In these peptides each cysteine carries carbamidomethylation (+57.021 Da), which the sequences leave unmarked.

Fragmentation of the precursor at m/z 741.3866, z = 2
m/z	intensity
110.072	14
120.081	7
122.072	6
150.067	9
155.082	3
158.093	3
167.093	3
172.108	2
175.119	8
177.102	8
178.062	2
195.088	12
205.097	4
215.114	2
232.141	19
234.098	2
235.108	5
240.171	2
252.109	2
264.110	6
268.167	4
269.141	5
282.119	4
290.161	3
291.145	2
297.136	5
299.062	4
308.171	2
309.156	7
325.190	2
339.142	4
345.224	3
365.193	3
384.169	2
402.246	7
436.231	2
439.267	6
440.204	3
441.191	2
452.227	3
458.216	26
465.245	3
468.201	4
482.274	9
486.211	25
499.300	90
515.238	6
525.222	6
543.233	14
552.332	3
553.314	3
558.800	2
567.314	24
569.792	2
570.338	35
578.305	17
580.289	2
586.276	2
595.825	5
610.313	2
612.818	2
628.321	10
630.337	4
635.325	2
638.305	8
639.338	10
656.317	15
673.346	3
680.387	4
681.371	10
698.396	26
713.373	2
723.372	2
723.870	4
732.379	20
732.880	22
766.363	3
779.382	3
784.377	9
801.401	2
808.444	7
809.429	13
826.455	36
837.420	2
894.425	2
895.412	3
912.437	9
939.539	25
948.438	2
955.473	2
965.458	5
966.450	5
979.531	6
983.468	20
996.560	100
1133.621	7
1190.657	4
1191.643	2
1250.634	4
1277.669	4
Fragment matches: [(175.12, "y1 +R"), (232.14, "y2 +G"), (345.22, "y3 +I"), (402.25, "y4 +G"), (499.30, "y5 +P"), (570.34, "y6 +A"), (698.40, "y7 +Q"), (826.46, "y8 +Q"), (939.54, "y9 +L"), (996.56, "y10 +G"), (1133.62, "y11 +H"), (567.31, "y11 2+"), (595.83, "y12 2+ +G"), (1277.67, "y13 +S"), (639.34, "y13 2+"), (205.10, "b2 +GF"), (486.21, "b5 +SGH"), (543.23, "b6 +G"), (656.32, "b7 +L"), (784.38, "b8 +Q"), (912.44, "b9 +Q"), (983.47, "b10 +A"), (1250.63, "b13 +PGI"), (158.09, "y1-NH3"), (215.11, "y2-NH3"), (482.27, "y5-NH3"), (553.31, "y6-NH3"), (681.37, "y7-NH3"), (809.43, "y8-NH3"), (979.53, "y10-NH3"), (558.80, "y11-NH3 2+"), (630.34, "y13-H2O 2+"), (468.20, "b5-H2O"), (525.22, "b6-H2O"), (638.31, "b7-H2O"), (766.36, "b8-H2O"), (894.43, "b9-H2O"), (895.41, "b9-NH3"), (965.46, "b10-H2O"), (966.45, "b10-NH3"), (177.10, "a2"), (458.22, "a5"), (515.24, "a6"), (628.32, "a7"), (955.47, "a10"), (732.38, "parent-H2O 2+"), (155.08, "int PG"), (167.09, "int GH-CO"), (195.09, "int GH"), (235.11, "int FS"), (252.11, "int GHG"), (264.11, "int SGH-H2O"), (268.17, "int PGI"), (282.12, "int SGH"), (308.17, "int HGL"), (325.19, "int PGIG"), (339.14, "int SGHG"), (365.19, "int GHGL"), (436.23, "int HGLQ"), (110.07, "H immonium"), (120.08, "F immonium"), (732.88, "parent-H2O 2+ isotope")]
Ranked matches:
* GFSGHGLQQAPGIGR, 99%
PTMs: none
Calculated monoisotopic mass: 1480.7535 Da
Organism: Homo sapiens
Neutral mass: 1480.759 Da
Stretches of unproven order: G1-F2

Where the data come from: Organism of origin: Homo sapiens. Fragmentation technique: HCD.